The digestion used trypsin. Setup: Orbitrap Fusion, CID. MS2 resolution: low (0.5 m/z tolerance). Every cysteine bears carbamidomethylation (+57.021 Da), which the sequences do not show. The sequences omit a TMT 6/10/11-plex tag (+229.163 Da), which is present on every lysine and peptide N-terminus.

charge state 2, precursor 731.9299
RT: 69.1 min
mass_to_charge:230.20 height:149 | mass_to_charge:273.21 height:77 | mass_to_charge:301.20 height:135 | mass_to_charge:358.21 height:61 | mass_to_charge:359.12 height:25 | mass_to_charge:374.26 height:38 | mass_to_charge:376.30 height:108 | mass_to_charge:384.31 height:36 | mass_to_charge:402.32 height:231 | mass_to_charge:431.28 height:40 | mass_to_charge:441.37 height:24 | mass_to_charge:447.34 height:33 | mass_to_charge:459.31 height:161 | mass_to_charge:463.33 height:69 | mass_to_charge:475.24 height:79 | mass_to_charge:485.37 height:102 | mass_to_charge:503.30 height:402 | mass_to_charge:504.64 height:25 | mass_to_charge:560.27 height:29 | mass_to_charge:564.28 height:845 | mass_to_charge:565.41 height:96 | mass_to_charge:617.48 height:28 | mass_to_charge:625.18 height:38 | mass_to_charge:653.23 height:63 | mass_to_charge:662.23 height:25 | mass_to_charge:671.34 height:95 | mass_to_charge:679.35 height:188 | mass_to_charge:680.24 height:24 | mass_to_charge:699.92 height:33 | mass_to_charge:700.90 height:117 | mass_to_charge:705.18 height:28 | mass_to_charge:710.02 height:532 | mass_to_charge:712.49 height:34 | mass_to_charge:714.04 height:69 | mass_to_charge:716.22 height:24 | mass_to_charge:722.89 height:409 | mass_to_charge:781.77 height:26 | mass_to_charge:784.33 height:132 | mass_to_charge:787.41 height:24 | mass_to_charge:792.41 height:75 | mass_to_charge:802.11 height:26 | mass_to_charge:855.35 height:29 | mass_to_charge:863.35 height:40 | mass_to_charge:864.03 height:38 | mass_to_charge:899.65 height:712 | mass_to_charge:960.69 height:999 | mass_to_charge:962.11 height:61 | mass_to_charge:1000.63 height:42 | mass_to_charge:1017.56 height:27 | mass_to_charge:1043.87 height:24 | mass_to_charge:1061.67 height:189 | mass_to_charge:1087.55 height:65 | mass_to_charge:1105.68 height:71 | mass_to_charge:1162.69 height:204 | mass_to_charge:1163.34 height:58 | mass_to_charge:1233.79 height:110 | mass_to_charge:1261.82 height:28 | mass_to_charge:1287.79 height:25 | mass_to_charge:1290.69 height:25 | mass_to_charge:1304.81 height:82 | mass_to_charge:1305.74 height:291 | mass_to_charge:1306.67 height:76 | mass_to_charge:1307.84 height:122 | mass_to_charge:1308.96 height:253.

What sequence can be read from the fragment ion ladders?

The 2+ precursor ion, m/z 731.9299, has neutral mass 1461.845 Da.

Start at 19.018 (water plus a proton) and follow the y series from the C-terminus:
y1 376.30: +357.28 = K(+229.16)
y2 463.33: +87.03 = S
y3 564.28: +100.95 = T
y4 679.35: +115.07 = D
y5 792.41: +113.06 = L/I
y7 960.69: +168.28 = possibly A + P (order not shown)
y8 1061.67: +100.98 = T
y9 1162.69: +101.02 = T
MH+ exceeds the last y ion by 300.16, corresponding to A with the terminal +229.16

b series from the N-terminal end, starting value H+ (1.007):
b1 301.20: +300.19 = A with the terminal +229.16
b2 402.32: +101.12 = T
b3 503.30: +100.98 = T
b5 671.34: +168.04 = possibly A + P (order not shown)
b6 784.33: +112.99 = L/I
b7 899.65: +115.32 = D
b8 1000.63: +100.98 = T
b9 1087.55: +86.92 = S
Mass difference, last b ion to MH+ minus H2O: 357.29 = K(+229.16)

Putting the steps together: ATT<168.04>LDTSK. This is not a full sequence. Mass does not tell L from I, so L stands for either.

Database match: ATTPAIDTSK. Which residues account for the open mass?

- PA: calculated 168.090, observed 168.04
Total: 1461.844 Da calculated, 1461.845 Da from the precursor.

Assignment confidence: 0.99
Assigned peaks: 273.21 a(1) | 301.20 b(1) | 358.21 y(1)-H2O | 374.26 a(2) | 376.30 y(1) | 384.31 b(2)-H2O | 402.32 b(2) | 463.33 y(2) | 475.24 a(3) | 485.37 b(3)-H2O | 503.30 b(3) | 564.28 y(3) | 565.41 y(3) 13C | 671.34 b(5) | 679.35 y(4) | 680.24 y(4) 13C | 722.89 precursor-H2O^2 | 784.33 b(6) | 792.41 y(5) | 899.65 b(7) | 960.69 y(7) | 1000.63 b(8) | 1061.67 y(8) | 1087.55 b(9) | 1162.69 y(9)